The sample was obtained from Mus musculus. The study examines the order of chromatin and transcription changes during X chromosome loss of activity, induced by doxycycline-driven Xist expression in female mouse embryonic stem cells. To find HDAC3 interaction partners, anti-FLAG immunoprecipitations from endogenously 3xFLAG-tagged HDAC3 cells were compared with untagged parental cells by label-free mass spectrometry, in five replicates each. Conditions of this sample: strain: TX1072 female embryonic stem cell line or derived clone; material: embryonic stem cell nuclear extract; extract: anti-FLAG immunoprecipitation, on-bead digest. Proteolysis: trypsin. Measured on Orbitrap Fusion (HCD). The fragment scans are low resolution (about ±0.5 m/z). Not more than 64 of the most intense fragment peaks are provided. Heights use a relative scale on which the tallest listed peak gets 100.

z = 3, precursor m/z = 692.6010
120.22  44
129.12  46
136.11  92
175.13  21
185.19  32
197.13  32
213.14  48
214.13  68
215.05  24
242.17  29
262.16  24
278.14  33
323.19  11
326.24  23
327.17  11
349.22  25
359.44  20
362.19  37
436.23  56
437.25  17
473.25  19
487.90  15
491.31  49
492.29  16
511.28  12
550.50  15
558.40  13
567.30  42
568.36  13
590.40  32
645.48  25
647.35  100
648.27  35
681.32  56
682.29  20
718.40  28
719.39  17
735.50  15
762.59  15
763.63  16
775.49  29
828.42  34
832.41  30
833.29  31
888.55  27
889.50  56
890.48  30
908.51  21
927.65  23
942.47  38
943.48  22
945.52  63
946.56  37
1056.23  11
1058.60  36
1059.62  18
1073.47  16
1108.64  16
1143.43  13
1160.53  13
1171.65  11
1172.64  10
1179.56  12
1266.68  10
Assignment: GGYMDDGGYSMNFNMSSSR
P(correct): 0.99
Could also be: none
Modifications: none; Monoisotopic mass: 2074.7819 Da; Cleavages seen: 11 of 18; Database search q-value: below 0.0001; Precursor neutral mass: 2074.781 Da
Peak labels: [(120.22, "Imm-F"), (136.11, "Imm-Y"), (175.13, "y1"), (262.16, "y2"), (278.14, "b3"), (349.22, "y3"), (436.23, "y4"), (437.25, "y4 13C"), (567.30, "y5"), (568.36, "y5 13C"), (681.32, "y6"), (682.29, "y6 13C"), (828.42, "y7"), (942.47, "y8"), (943.48, "y8 13C"), (1073.47, "y9"), (1160.53, "y10")]